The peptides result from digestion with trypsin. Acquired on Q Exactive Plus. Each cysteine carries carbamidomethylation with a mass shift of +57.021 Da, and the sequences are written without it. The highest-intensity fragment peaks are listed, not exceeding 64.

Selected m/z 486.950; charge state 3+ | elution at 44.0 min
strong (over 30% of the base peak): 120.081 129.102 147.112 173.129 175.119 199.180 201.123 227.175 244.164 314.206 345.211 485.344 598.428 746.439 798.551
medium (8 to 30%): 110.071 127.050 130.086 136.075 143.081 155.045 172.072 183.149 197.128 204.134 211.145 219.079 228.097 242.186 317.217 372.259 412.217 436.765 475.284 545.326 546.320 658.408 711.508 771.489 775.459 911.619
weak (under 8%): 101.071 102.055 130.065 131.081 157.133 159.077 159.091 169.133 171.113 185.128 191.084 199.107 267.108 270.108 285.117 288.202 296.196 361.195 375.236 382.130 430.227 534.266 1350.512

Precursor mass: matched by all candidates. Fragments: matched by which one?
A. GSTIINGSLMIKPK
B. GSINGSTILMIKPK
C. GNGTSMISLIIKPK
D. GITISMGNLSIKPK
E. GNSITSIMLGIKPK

C, GNGTSMISLIIKPK. Matches among the b and y ions: 4 for A, 4 for B, 9 for C, 5 for D and 5 for E.

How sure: confident, 99%
Ion assignments: 147.112 (y1), 244.164 (y2), 372.259 (y3), 485.344 (y4), 598.428 (y5), 711.508 (y6), 798.551 (y7), 911.619 (y8), 172.072 (b2), 129.102 (y1-H2O), 130.086 (y1-NH3), 155.045 (b2-NH3)